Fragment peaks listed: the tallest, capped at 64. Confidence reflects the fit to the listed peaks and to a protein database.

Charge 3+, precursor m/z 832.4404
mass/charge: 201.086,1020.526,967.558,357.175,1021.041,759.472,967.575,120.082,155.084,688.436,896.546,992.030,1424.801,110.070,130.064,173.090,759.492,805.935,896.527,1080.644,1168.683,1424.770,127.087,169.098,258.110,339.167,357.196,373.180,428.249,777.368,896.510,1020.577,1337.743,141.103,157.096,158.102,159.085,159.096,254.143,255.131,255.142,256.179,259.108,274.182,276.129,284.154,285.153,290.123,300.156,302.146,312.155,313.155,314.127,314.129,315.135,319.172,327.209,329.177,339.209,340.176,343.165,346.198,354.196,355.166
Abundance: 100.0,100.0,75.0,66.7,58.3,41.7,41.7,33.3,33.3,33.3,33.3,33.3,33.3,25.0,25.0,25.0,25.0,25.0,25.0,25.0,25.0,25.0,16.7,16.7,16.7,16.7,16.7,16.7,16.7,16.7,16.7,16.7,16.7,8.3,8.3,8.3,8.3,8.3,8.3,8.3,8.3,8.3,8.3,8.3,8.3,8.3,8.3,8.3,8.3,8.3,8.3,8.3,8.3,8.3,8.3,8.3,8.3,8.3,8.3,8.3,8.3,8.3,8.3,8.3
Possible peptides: {"AEVGVGPFQWSEQLAHATSLLVR": 0.99}
Elemental formula: C113H175N31O33 | Theoretical neutral mass: 2494.2969 Da | Intensity explained: 63% | Cleavages seen: 14 of 22
Ions assigned: 110.070 (immonium H), 120.082 (immonium F), 127.087 (internal GP-CO), 155.084 (internal GP), 157.096 (internal VG), 173.090 (a2), 201.086 (b2), 256.179 (y2-H2O), 258.110 (internal EQ), 274.182 (y2), 276.129 (internal FQ), 300.156 (b3), 302.146 (internal GPF), 329.177 (a4), 339.167 (b4-H2O), 340.176 (b4-H2O iso1), 357.175 (b4), 373.180 (internal PFQ), 688.436 (y6), 759.472 (y7), 805.935 (y14²⁺), 896.527 (y8), 967.575 (y9), 992.030 (y17²⁺), 1020.526 (y18²⁺), 1021.041 (y18²⁺ iso1), 1080.644 (y10), 1337.743 (y12), 1424.801 (y13)

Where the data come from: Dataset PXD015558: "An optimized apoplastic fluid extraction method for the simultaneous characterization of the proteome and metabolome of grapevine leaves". Species of origin: Vitis vinifera. The study optimises a vacuum-infiltration-centrifugation method to extract apoplastic fluid from grapevine leaves for simultaneous proteome and metabolome profiling. Two cultivars, Trincadeira and Regent, were sampled from clonal plants. Proteins were fractionated by 1D gel and digested in-gel. Experimental condition: material: leaf apoplastic fluid; extract: apoplastic proteins, methanol/ammonium acetate precipitated, in-gel trypsin digest. The digesting enzyme was trypsin. Mass spectrometer: TripleTOF 6600.